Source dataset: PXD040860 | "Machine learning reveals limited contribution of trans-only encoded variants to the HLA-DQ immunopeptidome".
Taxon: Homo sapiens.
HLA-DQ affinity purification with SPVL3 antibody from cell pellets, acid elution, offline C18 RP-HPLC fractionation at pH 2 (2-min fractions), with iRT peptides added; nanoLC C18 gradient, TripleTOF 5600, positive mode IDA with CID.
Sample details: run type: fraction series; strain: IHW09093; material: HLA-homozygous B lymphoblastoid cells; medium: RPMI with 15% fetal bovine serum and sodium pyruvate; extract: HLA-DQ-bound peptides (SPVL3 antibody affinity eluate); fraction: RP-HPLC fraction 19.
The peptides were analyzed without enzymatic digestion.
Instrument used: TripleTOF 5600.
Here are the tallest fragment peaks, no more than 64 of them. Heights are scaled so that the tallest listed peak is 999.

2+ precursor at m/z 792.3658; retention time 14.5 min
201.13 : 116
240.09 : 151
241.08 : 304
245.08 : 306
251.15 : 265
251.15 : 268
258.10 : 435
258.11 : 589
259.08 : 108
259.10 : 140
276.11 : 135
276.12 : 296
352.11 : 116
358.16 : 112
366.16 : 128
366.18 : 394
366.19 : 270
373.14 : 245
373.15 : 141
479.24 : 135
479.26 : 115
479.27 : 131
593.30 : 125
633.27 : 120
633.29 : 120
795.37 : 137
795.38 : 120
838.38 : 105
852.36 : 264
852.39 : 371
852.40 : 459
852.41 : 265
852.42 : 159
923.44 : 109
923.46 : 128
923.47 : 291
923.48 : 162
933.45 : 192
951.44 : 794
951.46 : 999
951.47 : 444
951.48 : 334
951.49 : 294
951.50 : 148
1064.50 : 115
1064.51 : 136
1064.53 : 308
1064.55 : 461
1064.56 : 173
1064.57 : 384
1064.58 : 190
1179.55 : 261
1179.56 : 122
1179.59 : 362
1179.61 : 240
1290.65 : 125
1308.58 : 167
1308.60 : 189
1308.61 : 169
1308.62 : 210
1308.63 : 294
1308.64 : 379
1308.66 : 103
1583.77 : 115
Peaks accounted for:
* 251.15 = b2
* 258.11 = y2-H2O
* 259.10 = y2-NH3
* 276.12 = y2
* 358.16 = internal-LDE
* 366.18 = b3
* 373.14 = internal-DEQ
* 479.26 = b4
* 593.30 = b5
* 633.27 = y5
* 795.37 = b7
* 852.39 = b8
* 923.46 = a9
* 933.45 = b9-H2O
* 951.46 = b9
* 1064.53 = b10
* 1179.56 = b11
* 1308.61 = b12
Best hit: LHDINSDGVLDEQE, probability 0.99
Mods: none | Mass error: +3.8 ppm | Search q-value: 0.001 | Species: Homo sapiens | Neutral mass: 1582.717 Da | Order not shown by the fragments: L1-H2, S6-D7, Q13-E14